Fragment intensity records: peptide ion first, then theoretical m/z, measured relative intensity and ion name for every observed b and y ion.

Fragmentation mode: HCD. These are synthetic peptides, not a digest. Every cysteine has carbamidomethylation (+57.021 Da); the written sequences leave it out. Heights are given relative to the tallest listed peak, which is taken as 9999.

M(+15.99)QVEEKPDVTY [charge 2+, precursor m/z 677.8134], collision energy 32
-----
(182.081 6767) "y1";
(276.101 9999) "b2";
(283.129 7416) "y2";
(375.170 6655) "b3";
(382.197 342) "y3";
(487.218 868) "b8²⁺";
(504.212 1907) "b4";
(587.276 820) "b10²⁺";
(594.277 5356) "y5";
(633.255 1323) "b5";
(722.372 2514) "y6";
(761.350 456) "b6";
(851.415 2065) "y7";
(973.430 1066) "b8";
(980.457 4311) "y8";
(1072.498 1042) "b9";
(1079.526 4270) "y9";
(1173.546 391) "b10"
-----

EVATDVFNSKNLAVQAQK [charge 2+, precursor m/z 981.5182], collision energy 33
-----
(147.113 3552) "y1";
(229.118 6293) "b2";
(275.171 4846) "y2";
(300.155 2379) "b3";
(346.208 9110) "y3";
(401.203 826) "b4";
(474.267 8442) "y4";
(516.230 5517) "b5";
(573.336 5937) "y5";
(615.298 2497) "b6";
(644.373 5781) "y6";
(674.373 1182) "y12²⁺";
(723.907 4433) "y13²⁺";
(757.457 2279) "y7";
(831.944 4909) "y15²⁺";
(867.463 6274) "y16²⁺";
(871.500 6396) "y8";
(916.997 744) "y17²⁺";
(999.595 3222) "y9";
(1086.627 4917) "y10";
(1200.670 5922) "y11";
(1318.664 854) "b12";
(1347.738 9999) "y12"
-----

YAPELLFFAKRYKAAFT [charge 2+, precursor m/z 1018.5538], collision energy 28
-----
(235.108 2827) "b2";
(267.134 1589) "y2";
(461.203 3730) "b4";
(537.303 2849) "y5";
(574.287 5839) "b5";
(687.371 5580) "b6";
(700.366 1669) "y6";
(731.914 1387) "y12²⁺";
(788.456 2259) "y13²⁺";
(814.453 3247) "b13²⁺";
(834.440 2531) "b7";
(849.972 2239) "b14²⁺";
(856.468 5283) "y7";
(885.490 3589) "b15²⁺";
(901.504 9999) "y15²⁺";
(937.022 1758) "y16²⁺";
(959.025 2373) "b16²⁺";
(984.562 4148) "y8";
(1055.600 5346) "y9";
(1202.668 7109) "y10";
(1349.736 6567) "y11";
(1462.821 3859) "y12"
-----